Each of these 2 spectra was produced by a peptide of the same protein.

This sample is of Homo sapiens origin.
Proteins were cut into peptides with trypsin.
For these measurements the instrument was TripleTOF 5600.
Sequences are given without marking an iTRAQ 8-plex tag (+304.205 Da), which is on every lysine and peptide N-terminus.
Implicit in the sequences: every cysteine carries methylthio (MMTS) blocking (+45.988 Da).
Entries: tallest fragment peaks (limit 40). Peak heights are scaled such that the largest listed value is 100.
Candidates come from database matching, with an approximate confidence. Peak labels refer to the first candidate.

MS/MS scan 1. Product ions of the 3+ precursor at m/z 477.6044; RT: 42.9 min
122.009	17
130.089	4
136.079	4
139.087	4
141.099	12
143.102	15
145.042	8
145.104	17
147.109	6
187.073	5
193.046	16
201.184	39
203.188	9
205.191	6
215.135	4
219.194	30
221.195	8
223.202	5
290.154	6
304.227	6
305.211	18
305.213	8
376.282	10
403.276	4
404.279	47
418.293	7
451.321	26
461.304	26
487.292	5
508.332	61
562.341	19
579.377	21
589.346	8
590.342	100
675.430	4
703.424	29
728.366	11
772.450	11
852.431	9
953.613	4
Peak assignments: 451.321 [y1 +K], 508.332 [y2 +G], 579.377 [y3 +A], 728.366 [y4 +C], 404.279 [b1 +V], 461.304 [b2 +G], 590.342 [b3 +E], 703.424 [b4 +L], 852.431 [b5 +C], 376.282 [a1], 562.341 [a3], 675.430 [a4], 305.211 [tag ion]
Best hit: VGELCAGK [almost certain, 99%]

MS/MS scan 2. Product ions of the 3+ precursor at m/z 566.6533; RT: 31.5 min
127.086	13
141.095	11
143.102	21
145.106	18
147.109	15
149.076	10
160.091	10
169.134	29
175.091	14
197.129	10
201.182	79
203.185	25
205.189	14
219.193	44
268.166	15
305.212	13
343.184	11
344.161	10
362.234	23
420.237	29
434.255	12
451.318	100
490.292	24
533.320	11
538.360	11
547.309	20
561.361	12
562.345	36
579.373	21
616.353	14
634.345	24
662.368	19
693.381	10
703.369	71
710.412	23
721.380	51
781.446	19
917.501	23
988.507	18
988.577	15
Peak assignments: 451.318 [y1 +K], 579.373 [y2 +Q], 710.412 [y3 +M], 781.446 [y4 +A], 362.234 [b1 +G], 490.292 [b2 +Q], 547.309 [b3 +G], 634.345 [b4 +S], 721.380 [b5 +S], 917.501 [b7 +PV], 561.361 [y2-H2O], 562.345 [y2-NH3], 693.381 [y3-NH3], 703.369 [b5-H2O], 169.134 [PV-CO internal], 197.129 [PV internal], 268.166 [PVA internal], 305.212 [tag ion]
Best hit: GQGSSPVAMQK [almost certain, 99%]

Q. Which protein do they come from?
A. Vinculin (VCL, P18206).

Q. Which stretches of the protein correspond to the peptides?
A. VGELCAGK (309-316), GQGSSPVAMQK (342-352).

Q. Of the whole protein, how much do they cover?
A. They cover 19 of 1134 residues (2%).